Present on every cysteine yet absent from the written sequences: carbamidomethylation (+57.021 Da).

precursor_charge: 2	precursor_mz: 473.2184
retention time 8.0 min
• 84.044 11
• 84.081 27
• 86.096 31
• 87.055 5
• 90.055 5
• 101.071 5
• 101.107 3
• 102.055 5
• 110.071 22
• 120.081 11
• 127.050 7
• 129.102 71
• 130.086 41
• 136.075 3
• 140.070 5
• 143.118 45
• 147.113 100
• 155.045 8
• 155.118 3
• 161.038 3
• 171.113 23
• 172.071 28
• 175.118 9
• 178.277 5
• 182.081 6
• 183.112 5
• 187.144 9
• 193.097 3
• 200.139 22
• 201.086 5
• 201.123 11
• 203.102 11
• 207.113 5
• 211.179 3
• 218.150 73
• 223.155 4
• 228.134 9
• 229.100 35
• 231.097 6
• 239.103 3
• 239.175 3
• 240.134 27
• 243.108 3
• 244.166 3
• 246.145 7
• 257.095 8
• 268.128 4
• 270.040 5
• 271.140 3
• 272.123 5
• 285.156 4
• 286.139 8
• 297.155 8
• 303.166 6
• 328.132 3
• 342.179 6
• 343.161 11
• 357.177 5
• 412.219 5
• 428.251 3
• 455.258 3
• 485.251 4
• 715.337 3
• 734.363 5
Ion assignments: 175.118 -> y1+ +R, 485.251 -> y3+ +FY, 715.337 -> y5+ +TE, 231.097 -> b2+ +TE, 203.102 -> a2+, 84.044 -> imm(E-H2O), 102.055 -> imm(E), 120.081 -> imm(F), 136.075 -> imm(Y)
Assignment: TETEFYR
How sure: 70%
Observed mass: 944.422 Da

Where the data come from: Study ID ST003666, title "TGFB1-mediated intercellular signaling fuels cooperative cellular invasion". This one is from Homo sapiens. Conditioned media from leader and follower cultures; label-free LC-MS/MS proteomics on Orbitrap Fusion Lumos, searched against human UniProtKB/Swiss-Prot. Recorded for this sample: material: conditioned medium; strain: leader subpopulation. Protease: trypsin. Run on Thermo Orbitrap Fusion Lumos Tribrid, fragmented with HCD.